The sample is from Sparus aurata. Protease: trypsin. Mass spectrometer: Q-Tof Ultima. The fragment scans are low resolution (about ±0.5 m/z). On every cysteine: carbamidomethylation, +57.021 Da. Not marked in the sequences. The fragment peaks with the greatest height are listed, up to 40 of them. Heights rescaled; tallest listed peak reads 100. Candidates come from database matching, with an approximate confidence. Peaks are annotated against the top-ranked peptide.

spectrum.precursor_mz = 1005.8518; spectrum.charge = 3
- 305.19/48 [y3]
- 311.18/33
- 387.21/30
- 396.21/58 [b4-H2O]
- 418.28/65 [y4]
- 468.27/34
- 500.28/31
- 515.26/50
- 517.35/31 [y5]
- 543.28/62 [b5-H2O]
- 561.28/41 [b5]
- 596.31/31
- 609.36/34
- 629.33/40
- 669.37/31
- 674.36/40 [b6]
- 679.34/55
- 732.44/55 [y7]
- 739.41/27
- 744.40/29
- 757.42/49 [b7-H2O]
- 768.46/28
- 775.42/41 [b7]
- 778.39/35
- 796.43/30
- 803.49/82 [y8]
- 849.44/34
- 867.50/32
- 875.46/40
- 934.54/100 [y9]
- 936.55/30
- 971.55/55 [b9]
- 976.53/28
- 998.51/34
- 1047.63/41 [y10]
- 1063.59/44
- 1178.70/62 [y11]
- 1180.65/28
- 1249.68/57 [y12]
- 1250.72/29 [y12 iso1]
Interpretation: (fo)-EQAGFITPVPGGVGPMTVAMLMANTVLSAK
Probability correct: 0.40
Neutral mass: 3014.534 Da